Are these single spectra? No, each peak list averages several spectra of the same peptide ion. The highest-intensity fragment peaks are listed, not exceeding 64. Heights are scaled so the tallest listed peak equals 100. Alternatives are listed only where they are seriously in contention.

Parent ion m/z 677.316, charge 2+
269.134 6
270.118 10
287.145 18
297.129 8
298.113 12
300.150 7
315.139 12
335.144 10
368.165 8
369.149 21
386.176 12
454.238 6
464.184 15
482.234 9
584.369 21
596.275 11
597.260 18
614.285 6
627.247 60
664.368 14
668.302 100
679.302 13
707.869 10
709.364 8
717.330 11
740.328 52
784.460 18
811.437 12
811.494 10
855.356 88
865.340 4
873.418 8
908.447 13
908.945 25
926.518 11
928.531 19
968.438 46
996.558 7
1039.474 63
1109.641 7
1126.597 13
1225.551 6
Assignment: QWALDIYEC(cam)R
Probability correct: 0.99
Other candidates: n/a
Modifications: carbamidomethylation on C9
Backbone bonds with an ion: 8 of 9
Fragment assignments: 668.302 precursor-H2O^2, 855.356 y6, 1039.474 y8, 627.247 y4, 740.328 y5, 968.438 y7, 369.149 b3-NH3, 287.145 a2, 597.260 b5-NH3, 464.184 y3, 386.176 b3, 298.113 b2-NH3, 315.139 b2, 596.275 b5-H2O, 335.144 y2, 482.234 b4-NH3, 368.165 b3-H2O, 297.129 b2-H2O, 709.364 b6-H2O, 300.150 int ALD, 1225.551 y9, 614.285 b5

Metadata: The sample was taken from Zea mays. Fragmentation was carried out by CID.